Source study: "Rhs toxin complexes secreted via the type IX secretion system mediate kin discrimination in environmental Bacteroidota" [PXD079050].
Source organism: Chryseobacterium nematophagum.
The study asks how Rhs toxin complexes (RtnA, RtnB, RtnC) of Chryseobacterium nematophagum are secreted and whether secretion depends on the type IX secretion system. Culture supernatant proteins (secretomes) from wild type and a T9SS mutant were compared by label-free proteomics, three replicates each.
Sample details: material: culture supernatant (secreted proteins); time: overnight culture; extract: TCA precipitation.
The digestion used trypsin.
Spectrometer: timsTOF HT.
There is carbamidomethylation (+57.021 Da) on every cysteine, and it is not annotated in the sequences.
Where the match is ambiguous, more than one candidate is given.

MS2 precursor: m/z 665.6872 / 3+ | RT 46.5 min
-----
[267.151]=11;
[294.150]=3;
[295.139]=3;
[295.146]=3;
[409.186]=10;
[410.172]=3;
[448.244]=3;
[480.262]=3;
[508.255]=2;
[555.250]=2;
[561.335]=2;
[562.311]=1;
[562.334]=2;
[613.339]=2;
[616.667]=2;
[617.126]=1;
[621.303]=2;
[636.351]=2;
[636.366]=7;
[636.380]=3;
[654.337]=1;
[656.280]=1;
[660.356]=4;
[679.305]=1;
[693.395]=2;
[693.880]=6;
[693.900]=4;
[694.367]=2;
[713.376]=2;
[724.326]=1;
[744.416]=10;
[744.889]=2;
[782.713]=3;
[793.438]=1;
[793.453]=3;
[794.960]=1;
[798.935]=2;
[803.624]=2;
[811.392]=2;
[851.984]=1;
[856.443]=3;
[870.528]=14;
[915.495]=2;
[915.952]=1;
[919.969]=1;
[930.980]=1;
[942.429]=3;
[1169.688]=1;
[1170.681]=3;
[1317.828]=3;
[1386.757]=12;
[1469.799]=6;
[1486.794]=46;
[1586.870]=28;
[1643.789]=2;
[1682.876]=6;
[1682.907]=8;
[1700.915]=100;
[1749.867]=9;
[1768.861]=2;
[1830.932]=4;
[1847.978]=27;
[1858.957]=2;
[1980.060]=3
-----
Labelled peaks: 448.244 y4, 561.335 y5, 870.528 y8, 1170.681 y11, 636.366 y12^2, 1386.757 y13, 693.880 y13^2, 744.416 y14^2, 1586.870 y15, 1700.915 y16, 1847.978 y17, 616.667 y17^3, 295.146 b2, 409.186 b3, 508.255 b4, 724.326 b6, 1749.867 b16, 1469.799 y14-H2O, 1682.907 y16-H2O, 915.495 y17-H2O^2, 1830.932 b17-H2O, 267.151 a2, 480.262 a4
Putative peptide: FFNVTN(+0.98)TGDKPLVLSN(+0.98)VK
Conf.: 99%
Theoretical neutral mass: 1994.0361 Da; Explained intensity: 67%; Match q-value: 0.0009